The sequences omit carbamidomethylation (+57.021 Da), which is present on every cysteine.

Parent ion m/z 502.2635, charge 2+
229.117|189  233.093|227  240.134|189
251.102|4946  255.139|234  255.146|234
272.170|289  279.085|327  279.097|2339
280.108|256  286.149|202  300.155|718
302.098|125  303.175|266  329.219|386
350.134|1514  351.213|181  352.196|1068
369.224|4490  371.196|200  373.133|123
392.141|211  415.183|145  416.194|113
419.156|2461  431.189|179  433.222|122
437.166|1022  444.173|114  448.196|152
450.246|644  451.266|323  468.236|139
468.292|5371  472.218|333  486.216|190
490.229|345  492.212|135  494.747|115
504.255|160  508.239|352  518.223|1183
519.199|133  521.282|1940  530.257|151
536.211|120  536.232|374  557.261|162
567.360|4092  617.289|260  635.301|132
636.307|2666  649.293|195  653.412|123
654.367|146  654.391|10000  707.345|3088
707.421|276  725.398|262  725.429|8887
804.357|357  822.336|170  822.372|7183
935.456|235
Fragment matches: a2 at 251.102; y2-NH3 at 255.146; y2 at 272.170; b2 at 279.097; b3 at 350.134; y3-H2O at 351.213; y3-NH3 at 352.196; y3 at 369.224; b4-H2O at 419.156; b4 at 437.166; y4-NH3 at 451.266; y4 at 468.292; a5 at 508.239; b5-H2O at 518.223; b5 at 536.232; y5 at 567.360; b6-H2O at 617.289; b6 at 635.301; y6 at 654.391; y7-H2O at 707.421; y7 at 725.429
Peptide call: DYASVVPPR
Certainty: 0.99
Modified residues: none | Chemical formula: C45H70N12O14 | Monoisotopic mass: 1002.5134 Da | Cleavages seen: 6 of 8 | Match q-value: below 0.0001 | From protein: Aminopeptidase Y (APE3, P37302) | Protein's organism: Saccharomyces cerevisiae | Measured neutral mass: 1002.512 Da | Order not shown by the fragments: D1-Y2, P8-R9

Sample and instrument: The specimen is from Saccharomyces cerevisiae. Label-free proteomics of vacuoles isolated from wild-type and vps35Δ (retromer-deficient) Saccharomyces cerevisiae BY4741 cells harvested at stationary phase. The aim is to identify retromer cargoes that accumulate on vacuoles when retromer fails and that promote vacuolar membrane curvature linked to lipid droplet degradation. Enzyme: trypsin.